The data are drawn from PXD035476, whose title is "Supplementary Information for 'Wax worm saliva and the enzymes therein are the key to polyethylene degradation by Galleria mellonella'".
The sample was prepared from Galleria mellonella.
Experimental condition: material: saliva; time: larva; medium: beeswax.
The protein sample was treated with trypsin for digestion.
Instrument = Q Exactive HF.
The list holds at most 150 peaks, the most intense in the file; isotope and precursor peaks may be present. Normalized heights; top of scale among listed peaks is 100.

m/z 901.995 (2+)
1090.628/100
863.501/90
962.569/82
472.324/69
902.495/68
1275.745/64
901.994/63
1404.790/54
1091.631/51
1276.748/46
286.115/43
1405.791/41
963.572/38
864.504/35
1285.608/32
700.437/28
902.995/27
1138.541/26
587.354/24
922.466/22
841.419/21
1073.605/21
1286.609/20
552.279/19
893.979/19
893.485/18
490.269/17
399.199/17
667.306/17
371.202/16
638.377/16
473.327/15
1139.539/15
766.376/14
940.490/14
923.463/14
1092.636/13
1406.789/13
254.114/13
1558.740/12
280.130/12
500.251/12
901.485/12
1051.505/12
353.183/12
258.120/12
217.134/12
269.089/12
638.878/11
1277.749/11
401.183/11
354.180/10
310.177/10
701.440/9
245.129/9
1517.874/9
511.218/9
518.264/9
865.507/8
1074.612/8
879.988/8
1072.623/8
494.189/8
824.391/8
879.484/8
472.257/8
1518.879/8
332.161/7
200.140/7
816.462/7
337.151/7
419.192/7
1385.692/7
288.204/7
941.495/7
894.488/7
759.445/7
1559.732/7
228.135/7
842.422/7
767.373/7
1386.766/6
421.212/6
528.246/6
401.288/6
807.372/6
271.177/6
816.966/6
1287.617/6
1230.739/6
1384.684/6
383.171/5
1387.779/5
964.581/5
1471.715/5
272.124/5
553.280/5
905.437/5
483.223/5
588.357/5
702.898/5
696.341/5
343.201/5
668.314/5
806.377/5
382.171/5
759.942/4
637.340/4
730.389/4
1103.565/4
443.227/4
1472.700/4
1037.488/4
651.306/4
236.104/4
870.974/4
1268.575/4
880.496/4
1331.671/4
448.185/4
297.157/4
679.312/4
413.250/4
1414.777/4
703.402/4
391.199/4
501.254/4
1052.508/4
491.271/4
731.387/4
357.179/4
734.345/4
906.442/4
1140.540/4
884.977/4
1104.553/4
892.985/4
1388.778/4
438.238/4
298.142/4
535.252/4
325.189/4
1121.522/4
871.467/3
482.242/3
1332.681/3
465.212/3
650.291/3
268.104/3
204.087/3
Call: GNNLEK(+57.02)QVYLDALLR 0.90
Elemental formula: C79H131N23O25; Backbone bonds with an ion: 12 of 14; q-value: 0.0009; Source protein: Apolipophorin isoform X1 (LOC113521068, A0A6J1X726); Residues: 343-357; Precursor neutral mass: 1801.975 Da; Residues the ladder does not order: G1-N2, L14-R15
Labelled peaks:
internal-NL-28 200.140
internal-NL 228.135
a3 258.120
b3-18 268.104
b3-17 269.089
y2-17 271.177
b3 286.115
y2 288.204
internal-NLE 357.179
a4 371.202
b4-17 382.171
internal-QVY 391.199
b4 399.199
y3 401.288
internal-K(+57.02)QV 413.250
b7(2+) 421.212
internal-EK(+57.02)Q 443.227
y4 472.324
y4+i 473.327
a5 500.251
a5+i 501.254
b5-17 511.218
b5 528.246
b9(2+) 552.279
y5 587.354
y5+i 588.357
y10(2+) 638.377
y10(2+)+i 638.878
y6 700.437
y6+i 701.440
y11(2+) 702.898
y11(2+)+i 703.402
y12(2+) 759.445
y12(2+)+i 759.942
y13(2+) 816.462
y13(2+)+i 816.966
b7-17 824.391
b7 841.419
b7+i 842.422
y7 863.501
y7+i 864.504
y7+2i 865.507
p-18(2+) 892.985
p-17(2+) 893.485
p-17(2+)+i 893.979
p-17(2+)+2i 894.488
p(2+) 901.994
p(2+)+i 902.495
p(2+)+2i 902.995
b8 940.490
b8+i 941.495
y8 962.569
y8+i 963.572
y8+2i 964.581
y9-18 1072.623
y9-17 1073.605
y9-17+i 1074.612
y9 1090.628
y9+i 1091.631
y9+2i 1092.636
y10 1275.745
y10+i 1276.748
y10+2i 1277.749
b11 1331.671
b11+i 1332.681
b12-18 1384.684
b12-18+i 1385.692
y11-18 1386.766
y11-18+i 1387.779
y11-18+2i 1388.778
y11 1404.790
y11+i 1405.791
y11+2i 1406.789
y12 1517.874
y12+i 1518.879